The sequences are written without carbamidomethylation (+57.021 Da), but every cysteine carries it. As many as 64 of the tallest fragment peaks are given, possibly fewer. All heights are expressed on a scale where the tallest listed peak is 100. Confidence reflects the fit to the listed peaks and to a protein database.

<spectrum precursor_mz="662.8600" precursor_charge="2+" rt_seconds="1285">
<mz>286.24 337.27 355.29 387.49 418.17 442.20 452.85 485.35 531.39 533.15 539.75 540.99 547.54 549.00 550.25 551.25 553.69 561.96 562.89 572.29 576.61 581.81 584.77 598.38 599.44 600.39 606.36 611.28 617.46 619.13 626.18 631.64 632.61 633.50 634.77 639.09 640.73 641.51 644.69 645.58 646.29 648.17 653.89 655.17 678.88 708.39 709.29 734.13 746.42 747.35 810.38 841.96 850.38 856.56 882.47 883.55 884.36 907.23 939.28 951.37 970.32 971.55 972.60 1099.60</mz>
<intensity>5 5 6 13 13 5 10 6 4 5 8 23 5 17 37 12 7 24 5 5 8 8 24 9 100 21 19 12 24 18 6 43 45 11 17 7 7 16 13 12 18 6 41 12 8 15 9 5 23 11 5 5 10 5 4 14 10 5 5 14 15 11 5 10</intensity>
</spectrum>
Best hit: LIQSHEAQAATR [confident, 99%]
Chemical formula: C55H93N19O19 | Mass error: +12.0 ppm | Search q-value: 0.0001 | Precursor neutral mass: 1323.705 Da | Residues the ladder does not order: A7-Q8, A9-R12
Matched peaks: b3-H2O (337.27), b3 (355.29), y4 (418.17), y10^2 (550.25), y11^2 (606.36), y6 (617.46), precursor-H2O^2 (653.89), b6 (708.39), b6 iso1 (709.29), y7 (746.42), y7 iso1 (747.35), y8 (883.55), y8 iso1 (884.36), y9 (970.32)

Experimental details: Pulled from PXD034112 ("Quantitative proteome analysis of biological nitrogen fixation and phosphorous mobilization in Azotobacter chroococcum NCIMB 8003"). Sample conditions: organism: Azotobacter chroococcum; strain: NCIMB 8003; material: cells. Proteolytic enzyme: trypsin. Instrument = Orbitrap Fusion; fragmentation = CID. Fragment m/z values are accurate only to about 0.5.